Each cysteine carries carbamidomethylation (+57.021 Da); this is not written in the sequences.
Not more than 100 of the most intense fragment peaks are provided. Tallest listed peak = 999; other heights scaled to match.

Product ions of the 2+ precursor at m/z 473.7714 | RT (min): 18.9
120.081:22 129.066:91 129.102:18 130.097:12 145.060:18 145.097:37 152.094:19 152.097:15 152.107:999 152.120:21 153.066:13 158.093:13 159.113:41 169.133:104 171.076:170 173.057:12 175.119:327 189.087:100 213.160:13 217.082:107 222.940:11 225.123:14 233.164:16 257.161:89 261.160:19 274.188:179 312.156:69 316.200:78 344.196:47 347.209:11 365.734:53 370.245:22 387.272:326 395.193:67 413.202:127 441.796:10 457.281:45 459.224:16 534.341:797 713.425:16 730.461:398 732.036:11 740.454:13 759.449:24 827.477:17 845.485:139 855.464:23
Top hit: TDK(+68.03)FIVR, 0.99
Modifications: crotonylation on K3
Precursor mass error: -0.1 ppm
Cleavages seen: 6 of 6
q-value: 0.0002
From protein: Large ribosomal subunit protein uL2 (rplB, P60424)
Location: 263-269
Organism: Escherichia coli
Measured neutral mass: 945.528 Da
Order not fixed by the main ion series: none
Peaks accounted for: y1 175.12; y2 274.19; y3 387.27; y4 534.34; y5 730.46; y5^2 365.73; y6 845.49; b2 217.08; b3 413.20; y1-17 158.09; y2-17 257.16; y3-17 370.25; y6-18 827.48; b3-18 395.19; a2 189.09; internal IV 213.16; internal FI-28 233.16; internal FI 261.16; internal DK(+68.03) 312.16; internal K(+68.03)F-28 316.20; internal K(+68.03)F 344.20; internal K(+68.03)FI 457.28; internal DK(+68.03)F 459.22; immonium F 120.08

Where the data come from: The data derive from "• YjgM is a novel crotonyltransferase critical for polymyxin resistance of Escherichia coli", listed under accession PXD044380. The sample under study is from Escherichia coli. Experimental condition: material: whole-cell protein; genotype: wild type; extract: crotonyl-lysine peptide enrichment. The proteins underwent trypsin digestion. The measurements used Q Exactive as the mass spectrometer and HCD for fragmentation.